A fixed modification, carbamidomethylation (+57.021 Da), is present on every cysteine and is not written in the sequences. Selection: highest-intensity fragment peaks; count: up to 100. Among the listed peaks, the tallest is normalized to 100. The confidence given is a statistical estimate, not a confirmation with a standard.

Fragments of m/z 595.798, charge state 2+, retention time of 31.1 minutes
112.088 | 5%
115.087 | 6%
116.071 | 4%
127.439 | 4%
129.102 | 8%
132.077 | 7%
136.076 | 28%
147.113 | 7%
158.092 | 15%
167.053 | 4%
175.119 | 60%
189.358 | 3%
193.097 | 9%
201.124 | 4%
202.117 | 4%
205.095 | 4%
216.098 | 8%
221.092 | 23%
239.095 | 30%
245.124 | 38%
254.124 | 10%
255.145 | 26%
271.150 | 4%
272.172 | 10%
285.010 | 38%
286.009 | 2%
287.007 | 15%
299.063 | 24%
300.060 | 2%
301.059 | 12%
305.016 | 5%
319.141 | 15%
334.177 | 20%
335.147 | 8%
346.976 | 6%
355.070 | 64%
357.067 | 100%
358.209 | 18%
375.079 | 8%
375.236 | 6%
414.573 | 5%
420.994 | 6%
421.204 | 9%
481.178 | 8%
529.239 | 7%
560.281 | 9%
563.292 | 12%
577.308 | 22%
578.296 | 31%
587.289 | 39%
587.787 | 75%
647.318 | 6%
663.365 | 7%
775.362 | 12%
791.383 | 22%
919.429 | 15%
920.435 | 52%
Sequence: NREEVYQPR, 99%
Mods: none | Chemical formula: C50H79N17O17 | Intensity explained: 30% | Bonds covered: 6 of 8 | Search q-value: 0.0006 | Order not shown by the fragments: N1-R2
Assignments: immonium R-NH3 = 112.088, immonium Y = 136.076, y1-NH3 = 158.092, y1 = 175.119, b2-NH3 = 254.124, y2-NH3 = 255.145, b2 = 271.150, y2 = 272.172, b4 = 529.239, y4 = 563.292, parent-NH3++ = 587.289, b6 = 791.383, b7 = 919.429, y7 = 920.435

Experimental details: The sample is from Drosophila melanogaster. The sample: strain: w1118; material: sperm from seminal vesicles; time: 7 days old; medium: cornmeal medium. Digestion: trypsin. Instrument used: Q Exactive.